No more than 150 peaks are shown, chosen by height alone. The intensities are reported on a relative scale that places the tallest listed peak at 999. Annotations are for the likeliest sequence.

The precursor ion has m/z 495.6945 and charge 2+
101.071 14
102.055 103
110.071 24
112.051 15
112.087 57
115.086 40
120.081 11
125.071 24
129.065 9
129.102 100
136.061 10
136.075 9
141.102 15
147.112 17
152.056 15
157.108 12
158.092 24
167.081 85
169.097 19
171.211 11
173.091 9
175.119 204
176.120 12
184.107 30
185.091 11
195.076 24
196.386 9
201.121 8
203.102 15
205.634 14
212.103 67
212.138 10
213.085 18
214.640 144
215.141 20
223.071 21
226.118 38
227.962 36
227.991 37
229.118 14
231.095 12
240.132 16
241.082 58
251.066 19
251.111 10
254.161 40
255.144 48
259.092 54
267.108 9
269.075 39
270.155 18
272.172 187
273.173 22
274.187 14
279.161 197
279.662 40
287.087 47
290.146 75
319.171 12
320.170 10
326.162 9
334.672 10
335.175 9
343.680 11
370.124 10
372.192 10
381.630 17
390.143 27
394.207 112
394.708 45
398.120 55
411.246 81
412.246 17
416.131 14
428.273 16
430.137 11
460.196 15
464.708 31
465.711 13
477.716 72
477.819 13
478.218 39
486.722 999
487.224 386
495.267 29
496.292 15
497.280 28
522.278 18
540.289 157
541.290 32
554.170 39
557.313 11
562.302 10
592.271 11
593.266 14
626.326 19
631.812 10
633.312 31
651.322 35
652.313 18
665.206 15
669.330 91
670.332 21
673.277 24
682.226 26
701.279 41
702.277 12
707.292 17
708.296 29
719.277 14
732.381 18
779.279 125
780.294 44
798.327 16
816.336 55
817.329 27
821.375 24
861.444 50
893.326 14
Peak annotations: 175.119 y1 +R, 290.146 y2 +D, 554.170 y4 +C(+45.99)D, 682.226 y5 +Q, 779.279 y6 +P, 390.143 y6^2, 893.326 y7 +N, 212.103 b2 +PN, 157.108 y1-H2O, 158.092 y1-NH3, 269.075 y4-NH3^2, 665.206 y5-NH3, 381.630 y6-NH3^2, 195.076 b2-NH3, 184.107 a2, 101.071 Imm-Q, 112.087 Imm-R-NH3, 176.120 y1 M+1
Candidates:
  PNPQC(+45.99)DDR, 99%
Modifications: methylthio (MMTS) blocking on C5
Formula: C37H59N13O15S2
Mass error: +5.0 ppm
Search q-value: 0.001
From protein: Ubiquitin-like modifier-activating enzyme 5 (UBA5, Q9GZZ9)
Protein positions: 299-306
Measured neutral mass: 989.374 Da
Residues whose order the peaks leave open: C5-D6

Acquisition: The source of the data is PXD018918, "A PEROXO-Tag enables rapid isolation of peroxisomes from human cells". The specimen is from Homo sapiens. Sample details: strain: HEK293T; material: whole-cell lysate; extract: none (whole-cell digest); pool: Control-PEROXO and HA-PEROXO cells combined, high pH fractionated. Proteins were cut into peptides with trypsin. For these measurements the instrument was Q Exactive HF-X.